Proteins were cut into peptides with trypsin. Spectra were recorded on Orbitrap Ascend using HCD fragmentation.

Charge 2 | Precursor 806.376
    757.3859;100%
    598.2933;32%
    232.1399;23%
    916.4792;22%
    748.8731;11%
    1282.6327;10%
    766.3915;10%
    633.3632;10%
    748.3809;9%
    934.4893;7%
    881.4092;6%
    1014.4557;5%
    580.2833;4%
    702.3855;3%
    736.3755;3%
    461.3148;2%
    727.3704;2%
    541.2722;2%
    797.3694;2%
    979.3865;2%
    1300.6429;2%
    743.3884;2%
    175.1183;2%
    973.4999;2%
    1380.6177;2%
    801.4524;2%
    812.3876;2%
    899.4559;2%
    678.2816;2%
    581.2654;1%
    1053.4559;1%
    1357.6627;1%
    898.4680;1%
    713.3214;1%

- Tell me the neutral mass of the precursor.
  A neutral mass of 1610.737 Da follows from (m/z − 1.00728) × 2.

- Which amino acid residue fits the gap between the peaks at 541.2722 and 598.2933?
  Gap 57.0211: glycine (G), residue mass 57.0215.

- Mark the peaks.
  - 175.1183: y1
- 232.1399: y2
- 461.3148: b1
- 541.2722: y5
- 580.2833: y6-H2O
- 581.2654: y6-NH3
- 598.2933: y6
- 633.3632: b3
- 702.3855: b4-H3PO4
- 713.3214: y7
- 757.3859: precursor-H3PO4²⁺
- 797.3694: precursor-H2O²⁺
- 801.4524: b5-H3PO4
- 812.3876: y8
- 916.4792: b6-H3PO4
- 973.4999: b7-H3PO4
- 979.3865: y9
- 1014.4557: b6
- 1282.6327: b10-H3PO4
- 1380.6177: b10

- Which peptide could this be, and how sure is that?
  1) [TMTpro]-RGDS[Phospho]VDGPPDGR, probability 99%

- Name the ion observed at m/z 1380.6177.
  m/z 1380.6177 corresponds to b10, i.e. the first 10 residues (RGDSVDGPPD), charge 1+.

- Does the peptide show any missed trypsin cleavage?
  1 left uncut: after R1.

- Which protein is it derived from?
  Voltage-dependent calcium channel beta subunit-associated regulatory protein (CBARP, Q8N350), residues 618 to 629.